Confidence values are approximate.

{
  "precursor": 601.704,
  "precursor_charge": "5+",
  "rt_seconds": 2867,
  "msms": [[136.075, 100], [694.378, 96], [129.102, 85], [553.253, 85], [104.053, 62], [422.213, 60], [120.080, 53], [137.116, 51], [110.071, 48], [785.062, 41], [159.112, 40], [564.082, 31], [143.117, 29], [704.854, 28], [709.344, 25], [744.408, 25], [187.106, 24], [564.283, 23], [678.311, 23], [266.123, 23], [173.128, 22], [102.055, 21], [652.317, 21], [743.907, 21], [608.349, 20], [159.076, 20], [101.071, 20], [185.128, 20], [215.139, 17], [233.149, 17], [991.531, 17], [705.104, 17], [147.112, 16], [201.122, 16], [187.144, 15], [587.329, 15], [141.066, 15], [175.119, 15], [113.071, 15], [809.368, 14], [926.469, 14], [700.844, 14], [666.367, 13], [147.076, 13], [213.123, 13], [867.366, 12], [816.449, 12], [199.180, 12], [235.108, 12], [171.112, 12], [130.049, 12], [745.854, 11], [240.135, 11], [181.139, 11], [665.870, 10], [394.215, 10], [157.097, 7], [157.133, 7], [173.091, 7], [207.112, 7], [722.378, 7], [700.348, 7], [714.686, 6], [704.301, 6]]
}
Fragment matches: y(2) at 233.149; y(11)++ at 608.349; y(12)++ at 665.870; y(13)++ at 694.378; y(14)++ at 743.907; y(17)++ at 926.469; y(20)+++ at 722.378; y(22)+++ at 785.062; b(2) at 266.123; b(4) at 422.213; b(5) at 553.253; b(6) at 652.317; b(7) at 709.344; b(13)++ at 678.311; b(15)++ at 809.368; y(2)-H2O at 215.139; y(15)-H2O++ at 816.449; a(4) at 394.215; int(GV-CO) at 129.102; int(GI-CO) at 143.117; int(GV) at 157.097; int(GI) at 171.112; imm Q at 101.071; imm E at 102.055; imm M at 104.053; imm H at 110.071; imm Y at 136.075; y(12)++ isotope at 666.367; y(14)++ isotope at 744.408
Potential peptides:
* HQGVMVGMGQKDSYVGDEAQSKRGILTL 0.90
Explained intensity: 60%; Cleavages seen: 13 of 27; Residues the ladder does not order: H1-Q2, G3-V4, G9-K11, D12-S13, E18-L26, T27-L28

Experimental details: The sample was obtained from Homo sapiens. Sample conditions: material: cell lysate; method: SILAC, Q Exactive; silac pair: MCF-10A vs MCF-7. Spectra were acquired by HCD fragmentation.